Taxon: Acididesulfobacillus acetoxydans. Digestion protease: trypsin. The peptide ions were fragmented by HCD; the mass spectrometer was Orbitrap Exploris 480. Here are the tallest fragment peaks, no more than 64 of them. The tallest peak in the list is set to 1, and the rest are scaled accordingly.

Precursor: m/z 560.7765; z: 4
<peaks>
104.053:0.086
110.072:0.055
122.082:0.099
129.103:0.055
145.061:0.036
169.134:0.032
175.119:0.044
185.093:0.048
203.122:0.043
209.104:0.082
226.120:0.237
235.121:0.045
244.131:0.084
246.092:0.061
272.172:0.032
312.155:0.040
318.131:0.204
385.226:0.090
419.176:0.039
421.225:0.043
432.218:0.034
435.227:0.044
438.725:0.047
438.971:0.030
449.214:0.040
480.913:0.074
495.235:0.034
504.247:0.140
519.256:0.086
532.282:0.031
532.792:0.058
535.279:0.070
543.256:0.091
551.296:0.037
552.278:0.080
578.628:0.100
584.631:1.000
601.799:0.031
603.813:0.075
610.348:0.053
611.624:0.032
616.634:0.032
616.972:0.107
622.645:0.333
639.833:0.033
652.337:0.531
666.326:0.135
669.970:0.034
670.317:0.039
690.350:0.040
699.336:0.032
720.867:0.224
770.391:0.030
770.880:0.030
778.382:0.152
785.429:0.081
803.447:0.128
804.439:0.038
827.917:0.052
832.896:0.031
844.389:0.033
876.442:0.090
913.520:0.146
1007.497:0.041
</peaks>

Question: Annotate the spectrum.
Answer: imm(M) 104.053, imm(H) 110.072, b2 145.061, y1 175.119, b3-H2O 226.120, internal HP 235.121, b3 244.131, internal MN 246.092, internal PVD 312.155, y7^2 385.226, y13^3 435.227, internal PVDH 449.214, y14^3 480.913, y15^3 519.256, y11^2 535.279, y16^3 552.278, y17^3 584.631, y12^2 603.813, y18^3 622.645, y13^2 652.337, y19^3 666.326, b20^3 670.317, y14^2 720.867, y15^2 778.382, y16^2 827.917, y17^2 876.442

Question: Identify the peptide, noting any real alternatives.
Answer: GSVMNPVDHPHGGGEGRNPIGR (confidence 0.99)